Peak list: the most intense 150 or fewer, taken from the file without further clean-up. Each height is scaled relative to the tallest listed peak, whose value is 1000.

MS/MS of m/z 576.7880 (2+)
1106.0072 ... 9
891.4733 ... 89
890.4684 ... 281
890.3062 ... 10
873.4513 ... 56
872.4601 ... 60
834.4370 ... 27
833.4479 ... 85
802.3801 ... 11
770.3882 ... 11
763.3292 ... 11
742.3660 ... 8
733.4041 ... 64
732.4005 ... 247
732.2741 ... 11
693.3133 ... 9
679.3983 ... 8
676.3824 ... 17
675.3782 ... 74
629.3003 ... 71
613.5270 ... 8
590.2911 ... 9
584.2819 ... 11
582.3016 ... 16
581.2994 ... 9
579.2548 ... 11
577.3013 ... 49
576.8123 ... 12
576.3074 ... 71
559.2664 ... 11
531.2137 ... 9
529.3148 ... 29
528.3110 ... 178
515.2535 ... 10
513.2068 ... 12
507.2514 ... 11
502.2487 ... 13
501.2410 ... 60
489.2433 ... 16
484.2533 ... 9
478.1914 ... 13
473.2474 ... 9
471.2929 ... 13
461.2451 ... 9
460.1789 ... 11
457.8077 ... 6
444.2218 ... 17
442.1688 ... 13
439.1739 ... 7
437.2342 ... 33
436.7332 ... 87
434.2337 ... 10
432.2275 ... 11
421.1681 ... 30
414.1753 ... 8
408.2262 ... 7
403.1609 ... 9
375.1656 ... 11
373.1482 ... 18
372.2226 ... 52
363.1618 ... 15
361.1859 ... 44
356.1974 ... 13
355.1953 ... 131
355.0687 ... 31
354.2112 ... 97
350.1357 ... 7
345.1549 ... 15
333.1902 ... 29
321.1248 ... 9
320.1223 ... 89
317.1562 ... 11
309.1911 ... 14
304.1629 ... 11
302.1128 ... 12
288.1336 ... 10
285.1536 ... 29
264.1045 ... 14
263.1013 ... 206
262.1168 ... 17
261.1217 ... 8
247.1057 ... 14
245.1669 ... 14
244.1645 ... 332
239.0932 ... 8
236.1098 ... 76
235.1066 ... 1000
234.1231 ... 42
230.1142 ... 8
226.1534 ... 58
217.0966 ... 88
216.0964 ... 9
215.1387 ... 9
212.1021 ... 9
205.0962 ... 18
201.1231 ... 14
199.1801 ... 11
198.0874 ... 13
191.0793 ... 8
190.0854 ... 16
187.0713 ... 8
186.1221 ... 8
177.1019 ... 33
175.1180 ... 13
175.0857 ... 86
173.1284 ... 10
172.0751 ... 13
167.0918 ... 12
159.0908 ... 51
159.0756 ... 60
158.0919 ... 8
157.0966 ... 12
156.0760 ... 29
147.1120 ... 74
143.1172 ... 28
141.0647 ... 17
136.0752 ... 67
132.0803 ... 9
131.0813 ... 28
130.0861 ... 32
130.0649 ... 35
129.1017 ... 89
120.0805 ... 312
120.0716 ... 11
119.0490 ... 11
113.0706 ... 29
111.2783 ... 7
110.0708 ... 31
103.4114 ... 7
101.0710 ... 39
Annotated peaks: 147.1120 = y1 +K | 244.1645 = y2 +P | 372.2226 = y3 +Q | 471.2929 = y4 +V | 528.3110 = y5 +G | 675.3782 = y6 +F | 732.4005 = y7 +G | 833.4479 = y8 +T | 890.4684 = y9 +G | 263.1013 = b2 +N(+0.98)F | 320.1223 = b3 +G | 421.1681 = b4 +T | 478.1914 = b5 +G | 129.1017 = y1-H2O | 130.0861 = y1-NH3 | 226.1534 = y2-H2O | 354.2112 = y3-H2O | 355.1953 = y3-NH3 | 408.2262 = y8-H2O++ | 872.4601 = y9-H2O | 436.7332 = y9-H2O++ | 302.1128 = b3-H2O | 403.1609 = b4-H2O | 460.1789 = b5-H2O | 235.1066 = a2 | 131.0813 = internal GT-CO | 141.0647 = internal GT-H2O | 157.0966 = internal GV | 159.0756 = internal GT | 177.1019 = internal FG-CO | 198.0874 = internal GTG-H2O | 205.0962 = internal FG | 216.0964 = internal GTG | 262.1168 = internal GFG | 285.1536 = internal GVQ | 304.1629 = internal FGV | 361.1859 = internal GFGV | 363.1618 = internal FGTG | 101.0710 = Imm-Q | 120.0805 = Imm-F | 236.1098 = a2 isotope | 245.1669 = y2 isotope | 264.1045 = b2 isotope | 321.1248 = b3 isotope | 356.1974 = y3-NH3 isotope | 437.2342 = y9-H2O++ isotope | 529.3148 = y5 isotope | 676.3824 = y6 isotope | 733.4041 = y7 isotope | 891.4733 = y9 isotope
What it could be:
1. N(+0.98)FGTGFGVQPK	0.98
PTMs: deamidation on N1
Theoretical neutral mass: 1151.5611 Da
Precursor error: +0.3 ppm
Backbone bonds with an ion: 9 of 10
Source protein: Large ribosomal subunit protein eL8 (rpl7a, Q54ZD1)
Species: Dictyostelium discoideum
Neutral mass: 1151.561 Da
Order taken from the database: N1-F2

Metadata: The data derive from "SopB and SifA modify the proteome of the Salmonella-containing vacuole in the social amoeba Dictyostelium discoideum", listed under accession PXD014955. Species in the dataset: Dictyostelium discoideum and Salmonella enterica subsp. enterica serovar Typhimurium str. 14028S. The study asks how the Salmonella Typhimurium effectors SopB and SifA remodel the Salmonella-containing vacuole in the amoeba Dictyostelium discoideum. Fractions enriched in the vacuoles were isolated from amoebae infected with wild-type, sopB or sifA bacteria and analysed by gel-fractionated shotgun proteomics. The sample: fraction: gel slice 7. The proteins underwent trypsin digestion. The peptide ions were fragmented by HCD; the mass spectrometer was Q Exactive.